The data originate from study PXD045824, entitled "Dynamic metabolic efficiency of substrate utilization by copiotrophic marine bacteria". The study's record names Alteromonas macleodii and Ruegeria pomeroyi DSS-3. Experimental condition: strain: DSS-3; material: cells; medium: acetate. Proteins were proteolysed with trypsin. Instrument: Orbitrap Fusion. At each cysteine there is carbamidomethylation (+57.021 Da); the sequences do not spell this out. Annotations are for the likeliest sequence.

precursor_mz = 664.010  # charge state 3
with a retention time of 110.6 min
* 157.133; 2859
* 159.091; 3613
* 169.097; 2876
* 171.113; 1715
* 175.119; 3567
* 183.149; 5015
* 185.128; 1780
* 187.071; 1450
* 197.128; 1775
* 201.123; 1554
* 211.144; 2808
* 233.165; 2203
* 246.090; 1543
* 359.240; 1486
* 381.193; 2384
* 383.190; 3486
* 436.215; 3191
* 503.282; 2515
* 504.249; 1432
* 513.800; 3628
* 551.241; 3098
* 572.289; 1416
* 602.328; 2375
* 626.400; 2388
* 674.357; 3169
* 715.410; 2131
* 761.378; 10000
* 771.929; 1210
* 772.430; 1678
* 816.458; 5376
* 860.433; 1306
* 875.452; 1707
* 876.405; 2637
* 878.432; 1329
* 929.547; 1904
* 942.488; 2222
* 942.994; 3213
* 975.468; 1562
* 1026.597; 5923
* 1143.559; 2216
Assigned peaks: 157.133 -> a2, 175.119 -> y1, 185.128 -> b2, 381.193 -> y7++, 383.190 -> b4-H2O, 436.215 -> y4, 551.241 -> y5, 572.289 -> y11++, 761.378 -> y7, 876.405 -> y8, 975.468 -> y9, 1143.559 -> y11
Top hit: AISELGIYPAVDPLDSSSR - fairly high
Mods: none; Formula: C87H140N22O31; Organism: Ruegeria pomeroyi